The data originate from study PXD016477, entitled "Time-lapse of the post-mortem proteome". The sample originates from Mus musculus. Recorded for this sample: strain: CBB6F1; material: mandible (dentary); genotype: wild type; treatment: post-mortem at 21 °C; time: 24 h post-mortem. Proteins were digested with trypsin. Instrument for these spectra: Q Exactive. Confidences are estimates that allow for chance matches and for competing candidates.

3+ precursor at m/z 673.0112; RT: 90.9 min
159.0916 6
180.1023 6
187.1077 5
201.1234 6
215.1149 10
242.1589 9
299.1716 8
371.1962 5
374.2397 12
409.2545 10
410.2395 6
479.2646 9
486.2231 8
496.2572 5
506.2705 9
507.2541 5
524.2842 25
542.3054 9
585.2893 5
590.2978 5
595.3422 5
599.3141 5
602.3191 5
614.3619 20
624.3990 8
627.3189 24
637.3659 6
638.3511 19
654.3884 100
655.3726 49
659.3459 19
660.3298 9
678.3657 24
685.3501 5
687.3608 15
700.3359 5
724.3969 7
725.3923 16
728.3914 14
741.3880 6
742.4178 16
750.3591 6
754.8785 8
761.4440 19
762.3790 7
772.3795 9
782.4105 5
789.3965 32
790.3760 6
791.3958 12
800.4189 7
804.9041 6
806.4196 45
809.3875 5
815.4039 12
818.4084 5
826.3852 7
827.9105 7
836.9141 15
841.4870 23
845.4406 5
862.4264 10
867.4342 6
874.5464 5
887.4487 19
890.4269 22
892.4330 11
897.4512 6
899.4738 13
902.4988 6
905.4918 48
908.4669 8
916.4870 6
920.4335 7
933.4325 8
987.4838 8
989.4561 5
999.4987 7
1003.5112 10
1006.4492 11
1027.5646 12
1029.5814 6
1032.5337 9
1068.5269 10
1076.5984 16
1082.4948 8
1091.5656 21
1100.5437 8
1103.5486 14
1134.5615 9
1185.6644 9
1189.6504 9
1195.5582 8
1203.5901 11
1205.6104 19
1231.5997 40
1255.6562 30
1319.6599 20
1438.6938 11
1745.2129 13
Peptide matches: {"VDLQEINNWVQAQM(+15.99)KGK": "99%"}
Mods: oxidation on M14
Mass error: +0.9 ppm
Share of listed intensity explained: 30%
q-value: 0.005
Precursor neutral mass: 2016.012 Da
Order not shown by the fragments: V1-E5, A12-Q13, M14-K17
Ions assigned: 159.0916 Imm-W; 187.1077 a2+; 299.1716 internal-VQA; 479.2646 y4+; 486.2231 internal-DLQE; 585.2893 b5+; 590.2978 y5-NH3+; 614.3619 y6-CH4SO+; 660.3298 y11++; 678.3657 y6+; 742.4178 y7-CH4SO+; 772.3795 y13-H2O++; 789.3965 y7-NH3+; 806.4196 y7+; 836.9141 y14-NH3++; 841.4870 y8-CH4SO+; 905.4918 y8+; 1027.5646 y9-CH4SO+; 1091.5656 y9+; 1205.6104 y10+; 1255.6562 y11-CH4SO+; 1319.6599 y11+